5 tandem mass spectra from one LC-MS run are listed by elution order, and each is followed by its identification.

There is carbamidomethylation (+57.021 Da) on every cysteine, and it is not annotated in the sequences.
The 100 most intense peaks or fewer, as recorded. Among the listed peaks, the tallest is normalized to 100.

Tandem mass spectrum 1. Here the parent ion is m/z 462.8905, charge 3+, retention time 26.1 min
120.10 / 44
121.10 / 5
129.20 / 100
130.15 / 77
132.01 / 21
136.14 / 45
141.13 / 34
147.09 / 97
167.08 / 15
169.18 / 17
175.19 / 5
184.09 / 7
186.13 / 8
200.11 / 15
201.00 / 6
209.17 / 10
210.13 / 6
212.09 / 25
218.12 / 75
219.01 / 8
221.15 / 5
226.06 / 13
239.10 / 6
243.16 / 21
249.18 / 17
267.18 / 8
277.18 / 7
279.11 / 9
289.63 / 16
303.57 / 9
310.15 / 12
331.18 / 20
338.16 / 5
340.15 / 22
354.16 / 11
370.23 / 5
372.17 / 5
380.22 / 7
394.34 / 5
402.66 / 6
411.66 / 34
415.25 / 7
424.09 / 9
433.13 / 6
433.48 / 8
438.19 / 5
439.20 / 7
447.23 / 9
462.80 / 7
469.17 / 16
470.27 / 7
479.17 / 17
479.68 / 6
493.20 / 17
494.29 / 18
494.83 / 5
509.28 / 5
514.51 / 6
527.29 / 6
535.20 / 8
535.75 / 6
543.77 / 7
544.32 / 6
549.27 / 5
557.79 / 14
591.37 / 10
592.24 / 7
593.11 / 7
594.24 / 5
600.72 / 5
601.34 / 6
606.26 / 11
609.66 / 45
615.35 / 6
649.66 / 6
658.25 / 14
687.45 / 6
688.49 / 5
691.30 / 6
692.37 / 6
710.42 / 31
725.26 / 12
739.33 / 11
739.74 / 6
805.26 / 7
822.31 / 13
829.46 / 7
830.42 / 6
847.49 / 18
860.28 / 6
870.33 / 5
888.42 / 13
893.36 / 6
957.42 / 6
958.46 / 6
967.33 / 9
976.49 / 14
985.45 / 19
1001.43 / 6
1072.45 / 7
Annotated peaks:
* 147.09 = y(1) +K
* 218.12 = y(2) +A
* 331.18 = y(3) +L
* 494.29 = y(4) +Y
* 710.42 = y(6) +TD
* 847.49 = y(7) +H
* 424.09 = y(7)++
* 976.49 = y(8) +E
* 658.25 = y(11)++ +PNQ
* 169.18 = b(2) +AP
* 893.36 = b(8)
* 447.23 = b(8)++
* 129.20 = y(1)-H2O
* 200.11 = y(2)-H2O
* 591.37 = y(5)-H2O
* 141.13 = a(2)
* 609.66 = y(10)++ or y(5)
* 136.14 = imm. Y
Top hit: APNQEHTDYLAK (confidence 99%)
Modified residues: none; Molecular formula: C60H91N17O21

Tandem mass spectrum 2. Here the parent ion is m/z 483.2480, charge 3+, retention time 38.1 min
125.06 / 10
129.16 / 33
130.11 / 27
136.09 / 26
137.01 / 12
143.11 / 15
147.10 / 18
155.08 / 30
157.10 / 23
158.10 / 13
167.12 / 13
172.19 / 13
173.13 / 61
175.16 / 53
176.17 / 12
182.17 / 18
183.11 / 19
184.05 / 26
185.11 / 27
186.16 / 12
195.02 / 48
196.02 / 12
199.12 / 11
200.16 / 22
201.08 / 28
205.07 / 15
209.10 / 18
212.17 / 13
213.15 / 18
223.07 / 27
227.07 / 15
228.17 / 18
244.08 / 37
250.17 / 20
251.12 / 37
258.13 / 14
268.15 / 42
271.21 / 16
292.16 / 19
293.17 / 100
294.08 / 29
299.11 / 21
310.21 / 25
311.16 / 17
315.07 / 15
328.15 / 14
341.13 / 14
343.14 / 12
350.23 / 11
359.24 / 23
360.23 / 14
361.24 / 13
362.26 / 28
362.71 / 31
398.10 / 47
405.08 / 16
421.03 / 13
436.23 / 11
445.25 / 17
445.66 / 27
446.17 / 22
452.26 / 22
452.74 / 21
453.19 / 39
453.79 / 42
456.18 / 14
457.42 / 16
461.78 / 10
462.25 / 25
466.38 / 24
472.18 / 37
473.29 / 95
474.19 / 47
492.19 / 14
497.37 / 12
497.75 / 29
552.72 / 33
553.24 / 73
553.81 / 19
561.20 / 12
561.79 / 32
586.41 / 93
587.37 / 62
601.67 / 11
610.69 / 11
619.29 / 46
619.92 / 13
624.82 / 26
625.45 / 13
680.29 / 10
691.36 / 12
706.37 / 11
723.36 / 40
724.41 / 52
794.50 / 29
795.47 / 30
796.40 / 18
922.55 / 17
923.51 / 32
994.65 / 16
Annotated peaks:
* 175.16 = y(1) +R
* 359.24 = y(3) +AI
* 473.29 = y(4) +N
* 586.41 = y(5) +L
* 723.36 = y(6) +H
* 362.71 = y(6)++
* 794.50 = y(7) +A
* 398.10 = y(7)++
* 922.55 = y(8) +Q
* 461.78 = y(8)++
* 497.37 = y(9)++ +A
* 561.79 = y(10)++ +Q
* 619.29 = y(11)++ +D
* 212.17 = b(2) +NP
* 184.05 = a(2)
* 299.11 = a(3)
Top hit: NPDQAQAHLNAIR (confidence 99%)
Modified residues: none; Molecular formula: C60H98N22O20

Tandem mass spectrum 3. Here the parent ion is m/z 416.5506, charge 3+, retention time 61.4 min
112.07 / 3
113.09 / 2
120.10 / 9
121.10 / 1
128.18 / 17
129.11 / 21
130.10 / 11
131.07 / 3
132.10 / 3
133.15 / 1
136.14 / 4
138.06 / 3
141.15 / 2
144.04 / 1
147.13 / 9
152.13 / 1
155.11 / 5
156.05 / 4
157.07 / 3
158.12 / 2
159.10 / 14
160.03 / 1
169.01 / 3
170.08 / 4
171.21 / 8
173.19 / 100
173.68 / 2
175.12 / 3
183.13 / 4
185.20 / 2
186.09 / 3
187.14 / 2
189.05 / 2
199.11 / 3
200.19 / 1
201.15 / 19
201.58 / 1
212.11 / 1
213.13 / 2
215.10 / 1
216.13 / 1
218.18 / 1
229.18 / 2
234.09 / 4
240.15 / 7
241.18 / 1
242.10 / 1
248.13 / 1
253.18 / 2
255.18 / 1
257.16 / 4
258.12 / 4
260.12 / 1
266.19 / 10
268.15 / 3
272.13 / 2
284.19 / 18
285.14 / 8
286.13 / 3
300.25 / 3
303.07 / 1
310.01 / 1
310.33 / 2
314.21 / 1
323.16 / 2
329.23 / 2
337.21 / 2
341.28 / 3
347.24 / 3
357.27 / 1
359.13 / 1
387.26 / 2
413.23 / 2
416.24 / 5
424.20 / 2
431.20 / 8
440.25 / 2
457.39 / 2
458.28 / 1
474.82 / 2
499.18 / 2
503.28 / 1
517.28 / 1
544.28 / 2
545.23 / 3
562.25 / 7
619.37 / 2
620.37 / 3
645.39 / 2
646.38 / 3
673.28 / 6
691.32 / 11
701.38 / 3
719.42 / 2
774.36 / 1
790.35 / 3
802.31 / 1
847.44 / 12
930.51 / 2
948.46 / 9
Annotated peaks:
* 147.13 = y(1) +K
* 284.19 = y(2) +H
* 431.20 = y(3) +F
* 562.25 = y(4) +M
* 691.32 = y(5) +E
* 790.35 = y(6) +V
* 847.44 = y(7) +G
* 424.20 = y(7)++
* 948.46 = y(8) +T
* 474.82 = y(8)++
* 201.15 = b(2) +TV
* 300.25 = b(3) +V
* 129.11 = y(1)-H2O
* 266.19 = y(2)-H2O
* 413.23 = y(3)-H2O
* 545.23 = y(4)-NH3
* 673.28 = y(5)-H2O
* 183.13 = b(2)-H2O
* 440.25 = b(5)-H2O
* 173.19 = a(2)
* 120.10 = imm. F
Top hit: TVVTGVEMFHK (confidence 99%)
Modified residues: none; Molecular formula: C56H90N14O16S

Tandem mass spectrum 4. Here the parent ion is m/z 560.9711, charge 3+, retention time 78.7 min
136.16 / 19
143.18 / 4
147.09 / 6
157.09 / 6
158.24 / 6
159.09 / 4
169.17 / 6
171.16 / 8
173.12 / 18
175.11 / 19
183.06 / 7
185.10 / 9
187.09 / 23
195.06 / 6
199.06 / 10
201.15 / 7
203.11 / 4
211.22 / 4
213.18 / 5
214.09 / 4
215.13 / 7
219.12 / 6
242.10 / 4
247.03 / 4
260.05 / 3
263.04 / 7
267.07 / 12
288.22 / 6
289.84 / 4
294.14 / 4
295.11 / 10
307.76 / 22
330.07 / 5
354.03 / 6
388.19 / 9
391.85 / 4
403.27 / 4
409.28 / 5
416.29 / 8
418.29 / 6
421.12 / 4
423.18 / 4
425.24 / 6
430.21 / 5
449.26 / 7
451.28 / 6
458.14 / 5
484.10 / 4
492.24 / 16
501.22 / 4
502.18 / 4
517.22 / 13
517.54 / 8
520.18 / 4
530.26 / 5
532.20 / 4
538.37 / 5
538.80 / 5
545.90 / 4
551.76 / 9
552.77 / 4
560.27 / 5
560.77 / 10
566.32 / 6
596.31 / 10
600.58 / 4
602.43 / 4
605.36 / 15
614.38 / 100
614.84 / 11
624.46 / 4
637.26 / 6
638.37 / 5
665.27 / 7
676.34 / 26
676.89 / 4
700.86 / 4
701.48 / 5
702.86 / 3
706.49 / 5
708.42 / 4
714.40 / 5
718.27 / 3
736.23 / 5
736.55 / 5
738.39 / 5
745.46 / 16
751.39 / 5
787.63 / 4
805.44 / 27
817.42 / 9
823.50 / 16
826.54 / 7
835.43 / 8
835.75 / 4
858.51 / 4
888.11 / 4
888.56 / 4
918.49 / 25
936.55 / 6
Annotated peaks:
* 175.11 = y(1) +R
* 288.22 = y(2) +L
* 416.29 = y(3) +Q
* 517.22 = y(4) +T
* 614.38 = y(5) +P
* 307.76 = y(5)++
* 745.46 = y(6) +M
* 858.51 = y(7) +L
* 199.06 = b(2) +VV
* 449.26 = b(4) +LH
* 736.55 = b(7) +TDA
* 823.50 = b(8) +S
* 936.55 = b(9) +L
* 596.31 = y(5)-H2O
* 676.34 = y(12)-H2O++
* 805.44 = b(8)-H2O
* 918.49 = b(9)-H2O
* 171.16 = a(2)
Top hit: VVLHTDASLMPTQLR (confidence 99%)
Modified residues: none; Molecular formula: C73H125N21O22S

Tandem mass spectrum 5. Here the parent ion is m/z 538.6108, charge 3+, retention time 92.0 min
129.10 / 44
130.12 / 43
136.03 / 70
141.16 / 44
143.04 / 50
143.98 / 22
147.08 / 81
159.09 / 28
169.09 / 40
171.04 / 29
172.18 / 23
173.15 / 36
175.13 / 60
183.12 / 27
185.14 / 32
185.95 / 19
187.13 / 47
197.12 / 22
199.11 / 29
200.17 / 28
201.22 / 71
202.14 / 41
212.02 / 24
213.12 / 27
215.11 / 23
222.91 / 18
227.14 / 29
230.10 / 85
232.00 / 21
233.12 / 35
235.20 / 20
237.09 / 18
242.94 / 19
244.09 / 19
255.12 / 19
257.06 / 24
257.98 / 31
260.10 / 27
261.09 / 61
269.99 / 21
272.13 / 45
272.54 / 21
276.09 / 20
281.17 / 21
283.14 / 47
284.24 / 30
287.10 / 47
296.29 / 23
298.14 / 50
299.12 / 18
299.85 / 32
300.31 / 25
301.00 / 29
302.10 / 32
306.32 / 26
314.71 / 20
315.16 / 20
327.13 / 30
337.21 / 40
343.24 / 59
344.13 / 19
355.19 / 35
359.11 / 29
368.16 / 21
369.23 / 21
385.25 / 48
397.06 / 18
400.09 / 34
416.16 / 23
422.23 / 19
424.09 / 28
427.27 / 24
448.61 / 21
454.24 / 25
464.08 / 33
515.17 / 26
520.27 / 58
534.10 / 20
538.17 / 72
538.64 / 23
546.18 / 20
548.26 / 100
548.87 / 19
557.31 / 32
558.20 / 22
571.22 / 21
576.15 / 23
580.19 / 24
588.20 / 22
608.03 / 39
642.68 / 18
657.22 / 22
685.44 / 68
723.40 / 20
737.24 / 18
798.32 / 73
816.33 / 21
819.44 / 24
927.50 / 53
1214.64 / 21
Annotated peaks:
* 175.13 = y(1) +R
* 272.13 = y(2) +P
* 385.25 = y(3) +L
* 548.26 = y(4) +Y
* 685.44 = y(5) +H
* 343.24 = y(5)++
* 927.50 = y(7) +EL
* 464.08 = y(7)++
* 1214.64 = y(10) +SSI
* 608.03 = y(10)++
* 230.10 = b(2) +DN
* 287.10 = b(3) +G
* 400.09 = b(4) +L
* 816.33 = b(8)
* 534.10 = b(10)++ +LH
* 255.12 = y(2)-NH3
* 212.02 = b(2)-H2O
* 136.03 = imm. Y
Top hit: DNGLSSIELHYLPR (confidence 99%)
Modified residues: none; Molecular formula: C71H112N20O23

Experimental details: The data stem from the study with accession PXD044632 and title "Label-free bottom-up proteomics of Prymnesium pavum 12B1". The sample material stems from Prymnesium parvum. Conditions of this sample: strain: 12B1; material: lyophilized cell pellet; extract: tryptic peptides (urea/SDS lysate). Protein cleavage by trypsin. Spectra from Orbitrap Fusion, fragmentation method HCD. The fragment scans are low resolution (about ±0.5 m/z).